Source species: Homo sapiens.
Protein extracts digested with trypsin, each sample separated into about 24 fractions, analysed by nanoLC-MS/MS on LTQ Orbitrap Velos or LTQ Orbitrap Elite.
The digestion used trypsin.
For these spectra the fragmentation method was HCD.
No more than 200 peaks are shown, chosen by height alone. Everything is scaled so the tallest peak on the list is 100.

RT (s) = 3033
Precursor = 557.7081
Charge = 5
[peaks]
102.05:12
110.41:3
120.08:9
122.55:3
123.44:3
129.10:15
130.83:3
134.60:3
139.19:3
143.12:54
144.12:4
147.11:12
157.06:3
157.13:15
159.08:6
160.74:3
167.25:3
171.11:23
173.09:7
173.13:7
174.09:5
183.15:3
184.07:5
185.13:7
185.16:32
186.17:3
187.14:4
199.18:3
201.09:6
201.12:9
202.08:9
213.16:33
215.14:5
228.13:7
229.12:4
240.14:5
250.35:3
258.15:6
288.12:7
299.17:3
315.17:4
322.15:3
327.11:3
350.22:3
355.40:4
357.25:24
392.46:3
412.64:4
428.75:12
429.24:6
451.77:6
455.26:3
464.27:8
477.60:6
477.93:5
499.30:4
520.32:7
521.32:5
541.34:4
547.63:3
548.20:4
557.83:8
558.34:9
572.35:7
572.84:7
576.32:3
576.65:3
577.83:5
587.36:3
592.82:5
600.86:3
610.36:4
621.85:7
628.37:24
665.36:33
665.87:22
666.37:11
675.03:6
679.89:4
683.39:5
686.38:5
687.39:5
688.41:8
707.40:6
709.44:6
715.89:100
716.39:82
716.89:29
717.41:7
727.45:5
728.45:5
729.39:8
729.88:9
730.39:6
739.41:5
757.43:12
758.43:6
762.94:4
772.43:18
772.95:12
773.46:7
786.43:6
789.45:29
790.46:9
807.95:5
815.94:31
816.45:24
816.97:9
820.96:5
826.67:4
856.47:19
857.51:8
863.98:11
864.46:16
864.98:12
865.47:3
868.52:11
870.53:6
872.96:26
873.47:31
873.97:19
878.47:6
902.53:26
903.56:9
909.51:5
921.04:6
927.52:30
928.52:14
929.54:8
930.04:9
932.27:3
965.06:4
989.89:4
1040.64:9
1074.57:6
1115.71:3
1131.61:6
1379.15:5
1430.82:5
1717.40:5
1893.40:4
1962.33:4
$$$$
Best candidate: AVEKLSVEALNSLTGEFKGKYYPLK
P(correct): 0.99
Runners-up: none close
Intensity explained: 61%
Backbone bonds with an ion: 15 of 24
Protein: Creatine kinase M-type (CKM, P06732)
Ions assigned: 715.89 = y12++, 716.39 = y12++ isotope, 143.12 = a2, 665.36 = y11++, 873.47 = y15++ isotope, 815.94 = y14++, 927.52 = b9, 716.89 = y12++ 2nd isotope, 872.96 = y15++, 357.25 = y3, 628.37 = b6, 816.45 = y14++ isotope, 171.11 = b2, 665.87 = y11++ isotope, 856.47 = b8, 873.97 = y15++ 2nd isotope, 772.43 = y13++, 864.46 = y15-NH3++, 157.13 = internal AL-CO, 129.10 = y1-H2O, 928.52 = b9 isotope, 428.75 = b8++, 147.11 = y1, 102.05 = imm. E, 666.37 = y11++ 2nd isotope, 201.12 = internal LS, 202.08 = internal NS, 120.08 = imm. F, 464.27 = b9++, 185.13 = internal AL, 173.09 = internal EA-CO, 173.13 = internal LS-CO, 520.32 = y4, 228.13 = internal LN, 288.12 = internal TGE, 201.09 = internal EA, 477.60 = y12+++, 709.44 = b7-H2O, 159.08 = internal TG, 786.43 = y21+++, 258.15 = internal EK, 727.45 = b7, 477.93 = y12+++ isotope, 184.07 = internal NS-H2O, 174.09 = internal NS-CO, 909.51 = b9-H2O, 240.14 = internal EK-H2O, 728.45 = b7 isotope, 577.83 = b11++, 215.14 = internal LT, 610.36 = b6-H2O, 187.14 = internal LT-CO, 229.12 = internal VE, 315.17 = internal LNS, 541.34 = b5, 144.12 = a2 isotope, 299.17 = internal ALN, 455.26 = b9-H2O++